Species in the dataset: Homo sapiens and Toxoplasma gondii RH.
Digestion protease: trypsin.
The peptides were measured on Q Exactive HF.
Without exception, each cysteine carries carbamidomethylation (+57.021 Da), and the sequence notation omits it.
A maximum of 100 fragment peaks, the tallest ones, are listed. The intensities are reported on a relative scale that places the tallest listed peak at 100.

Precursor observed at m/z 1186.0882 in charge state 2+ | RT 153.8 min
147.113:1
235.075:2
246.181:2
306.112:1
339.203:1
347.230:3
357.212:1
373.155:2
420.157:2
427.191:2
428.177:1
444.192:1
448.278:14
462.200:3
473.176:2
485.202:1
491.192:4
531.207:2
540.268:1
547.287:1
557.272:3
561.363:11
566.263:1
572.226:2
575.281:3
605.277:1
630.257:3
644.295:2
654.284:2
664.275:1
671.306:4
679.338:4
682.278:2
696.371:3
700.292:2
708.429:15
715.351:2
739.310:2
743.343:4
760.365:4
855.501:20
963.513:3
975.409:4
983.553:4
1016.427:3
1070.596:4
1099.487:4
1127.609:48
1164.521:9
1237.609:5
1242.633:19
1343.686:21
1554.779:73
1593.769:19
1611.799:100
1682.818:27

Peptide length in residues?
23 residues.

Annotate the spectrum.
147.113 y1 | 246.181 y2 | 347.230 y3 | 448.278 y4 | 561.363 y5 | 708.429 y6 | 855.501 y7 | 983.553 y8 | 1070.596 y9 | 1127.609 y10 | 1242.633 y11 | 1343.686 y12 | 1554.779 y14 | 1611.799 y15 | 1682.818 y16 | 357.212 b4 | 575.281 b6 | 760.365 b8 | 1593.769 y15-H2O | 339.203 b4-H2O | 557.272 b6-H2O | 671.306 b7-H2O | 696.371 b8-CH4SO | 743.343 b8-NH3 | 547.287 a6 | 235.075 int(SM[+15.9949]) | 306.112 int(SM[+15.9949]A) | 420.157 int(SM[+15.9949]AN) | 428.177 int(PNTN[+0.9840]) | 485.202 int(PNTN[+0.9840]G)

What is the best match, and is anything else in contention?
GVISM[+15.9949]ANAGPNTN[+0.9840]GSQFFITTVK
Confidence in the match: 99%

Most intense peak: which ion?
The ion at m/z 1611.799 is y15, corresponding to the last 15 residues (GPNTNGSQFFITTVK), charge 1+.